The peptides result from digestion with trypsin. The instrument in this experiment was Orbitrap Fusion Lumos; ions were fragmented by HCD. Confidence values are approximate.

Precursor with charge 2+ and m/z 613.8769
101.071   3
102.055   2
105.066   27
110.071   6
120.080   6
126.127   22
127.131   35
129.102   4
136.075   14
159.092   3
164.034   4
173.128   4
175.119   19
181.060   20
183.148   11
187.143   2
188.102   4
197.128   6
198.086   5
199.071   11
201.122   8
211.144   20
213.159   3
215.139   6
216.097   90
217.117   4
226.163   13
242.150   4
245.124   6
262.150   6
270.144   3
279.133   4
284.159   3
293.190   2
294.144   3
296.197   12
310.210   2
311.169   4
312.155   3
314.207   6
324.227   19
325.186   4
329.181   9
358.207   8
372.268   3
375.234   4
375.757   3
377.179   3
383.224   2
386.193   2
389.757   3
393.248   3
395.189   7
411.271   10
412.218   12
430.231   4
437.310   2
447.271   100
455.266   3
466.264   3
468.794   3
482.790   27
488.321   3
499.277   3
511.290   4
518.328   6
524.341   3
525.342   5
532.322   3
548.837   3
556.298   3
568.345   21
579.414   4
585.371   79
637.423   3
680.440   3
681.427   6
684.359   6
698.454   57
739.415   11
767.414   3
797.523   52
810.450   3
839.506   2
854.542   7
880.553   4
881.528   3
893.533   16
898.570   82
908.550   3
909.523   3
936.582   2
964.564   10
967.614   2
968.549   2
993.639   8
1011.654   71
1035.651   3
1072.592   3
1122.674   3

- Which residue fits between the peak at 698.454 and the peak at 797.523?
  That is a gap of 99.069, so it matches valine (V) (residue mass 99.068).

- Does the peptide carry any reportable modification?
  No, nothing to report.

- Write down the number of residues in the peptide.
  The peptide has 11 residues.

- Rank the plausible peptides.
  SQLTVLPLLSR, probability 0.99

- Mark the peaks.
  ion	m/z
Q immonium	101.071
TV-CO internal	173.128
y1	175.119
LP-CO internal	183.148
LT-CO internal	187.143
a2	188.102
LT-H2O internal	197.128
b2-H2O	198.086
b2-NH3	199.071
TV internal	201.122
LP internal	211.144
VL internal	213.159
LT internal	215.139
b2	216.097
QL internal	242.150
y2-NH3	245.124
y2	262.150
y5++	293.190
LTV-H2O internal	296.197
VLP internal	310.210
b3-H2O	311.169
b3-NH3	312.155
LTV internal	314.207
LPL internal	324.227
b3	329.181
y3-NH3	358.207
y3	375.234
b4-H2O	412.218
b4	430.231
LPLL internal	437.310
y4	488.321
b5-H2O	511.290
y5-NH3	568.345
y5	585.371
y6-H2O	680.440
y6-NH3	681.427
y6	698.454
y7	797.523
y8-H2O	880.553
y8	898.570
y9-H2O	993.639
y9	1011.654

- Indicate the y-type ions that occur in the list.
  y1, y2, y3, y4, y5, y6, y7, y8 and y9.

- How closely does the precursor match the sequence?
  The error is -0.1 ppm relative to the theoretical m/z of 613.8770.

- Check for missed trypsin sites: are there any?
  It has none.